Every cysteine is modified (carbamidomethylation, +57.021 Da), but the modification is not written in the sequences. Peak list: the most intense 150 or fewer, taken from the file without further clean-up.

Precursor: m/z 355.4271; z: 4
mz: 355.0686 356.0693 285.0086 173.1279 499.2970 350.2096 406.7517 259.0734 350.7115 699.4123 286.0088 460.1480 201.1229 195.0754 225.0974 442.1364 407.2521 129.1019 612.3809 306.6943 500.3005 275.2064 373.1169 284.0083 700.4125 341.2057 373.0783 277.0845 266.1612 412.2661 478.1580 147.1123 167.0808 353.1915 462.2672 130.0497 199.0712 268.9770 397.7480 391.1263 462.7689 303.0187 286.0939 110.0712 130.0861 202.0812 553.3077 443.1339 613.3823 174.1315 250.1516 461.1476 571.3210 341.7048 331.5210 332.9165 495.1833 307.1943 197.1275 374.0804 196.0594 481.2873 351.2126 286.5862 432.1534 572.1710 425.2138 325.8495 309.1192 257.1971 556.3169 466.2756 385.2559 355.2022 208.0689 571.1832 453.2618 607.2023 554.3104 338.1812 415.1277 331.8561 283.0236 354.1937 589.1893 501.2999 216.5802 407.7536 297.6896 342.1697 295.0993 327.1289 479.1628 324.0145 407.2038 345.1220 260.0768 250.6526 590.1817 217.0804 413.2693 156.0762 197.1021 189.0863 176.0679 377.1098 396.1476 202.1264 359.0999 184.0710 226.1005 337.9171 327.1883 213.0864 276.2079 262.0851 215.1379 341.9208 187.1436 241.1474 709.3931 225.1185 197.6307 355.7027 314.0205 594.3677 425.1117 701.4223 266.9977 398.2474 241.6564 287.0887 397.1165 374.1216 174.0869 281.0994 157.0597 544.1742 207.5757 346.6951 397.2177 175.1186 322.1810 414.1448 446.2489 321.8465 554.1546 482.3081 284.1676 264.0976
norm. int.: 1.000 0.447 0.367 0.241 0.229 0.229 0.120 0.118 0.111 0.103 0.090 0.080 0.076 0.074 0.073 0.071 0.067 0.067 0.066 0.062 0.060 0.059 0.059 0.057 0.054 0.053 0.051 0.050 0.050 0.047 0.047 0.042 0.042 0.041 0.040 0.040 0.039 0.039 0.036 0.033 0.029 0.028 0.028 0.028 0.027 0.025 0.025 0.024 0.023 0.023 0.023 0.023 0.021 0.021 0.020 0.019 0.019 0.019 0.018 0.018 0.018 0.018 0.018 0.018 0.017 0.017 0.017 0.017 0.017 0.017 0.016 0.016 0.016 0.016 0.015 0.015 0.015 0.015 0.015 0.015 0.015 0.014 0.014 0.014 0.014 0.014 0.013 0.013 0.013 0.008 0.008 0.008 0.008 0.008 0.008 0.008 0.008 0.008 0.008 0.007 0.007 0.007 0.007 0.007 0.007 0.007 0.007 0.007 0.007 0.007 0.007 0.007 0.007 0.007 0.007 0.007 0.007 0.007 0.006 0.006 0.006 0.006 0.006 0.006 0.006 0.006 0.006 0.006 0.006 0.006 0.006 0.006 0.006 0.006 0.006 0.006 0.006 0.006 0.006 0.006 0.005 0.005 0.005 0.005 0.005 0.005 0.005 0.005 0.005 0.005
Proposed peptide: EM(ox)NSELSLSHKK (0.99)
Modifications: oxidation on M2; Monoisotopic mass: 1417.6871 Da; Precursor mass error: -5.5 ppm; Matched intensity: 49%; Measured neutral mass: 1417.679 Da; Order not fixed by the main ion series: E1-M2
Matched peaks: immonium H 110.0712, y1-H2O 129.1019, y1-NH3 130.0861, y1 147.1123, internal LS-CO 173.1279, internal NS-CO 174.0869, internal LS-CO isotope 174.1315, internal NS-H2O 184.0710, internal SE-CO 189.0863, internal SH-CO 197.1021, internal SE-H2O 199.0712, internal LS 201.1229, internal NS 202.0812, internal LS isotope 202.1264, b2-CH4SO 213.0864, internal SE 217.0804, internal SH 225.0974, internal SH isotope 226.1005, y4-H2O 2+ 241.1474, y4 2+ 250.1516, y4 2+ isotope 250.6526, y2-H2O 257.1971, b2-H2O 259.0734, b2-H2O isotope 260.0768, internal M(ox)N 262.0851, internal HK 266.1612, y2 275.2064, y2 isotope 276.2079, b2 277.0845, y5-H2O 2+ 297.6896, y5 2+ 306.6943, y5 2+ isotope 307.1943, b3-CH4SO 327.1289, internal LSH 338.1812, y6-H2O 2+ 341.2057, y6-H2O 2+ isotope 341.7048, y6 2+ 350.2096, y6 2+ isotope 350.7115, y6 2+ 2nd isotope 351.2126, internal SHK 353.1915, internal SHK isotope 354.1937, b3-H2O 373.1169, b3-H2O isotope 374.1216, b3 391.1263, y7-H2O 2+ 397.7480, y7-H2O 2+ isotope 398.2474, y7 2+ 406.7517, y7 2+ isotope 407.2521, y7 2+ 2nd isotope 407.7536, y3 412.2661, y3 isotope 413.2693, internal SLSH 425.2138, b4-H2O 460.1480, b4-H2O isotope 461.1476, y8-H2O 2+ 462.2672, y8-H2O 2+ isotope 462.7689, internal LSHK 466.2756, b4 478.1580, b4 isotope 479.1628, y4-H2O 481.2873, y4 499.2970, y4 isotope 500.3005, y4 2nd isotope 501.2999, b5-H2O 589.1893, y5-H2O 594.3677, b5 607.2023, y5 612.3809, y5 isotope 613.3823, y6 699.4123, y6 isotope 700.4125, y6 2nd isotope 701.4223

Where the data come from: The sample derives from Homo sapiens. Protease for the digest: trypsin. Fragmentation was carried out by HCD.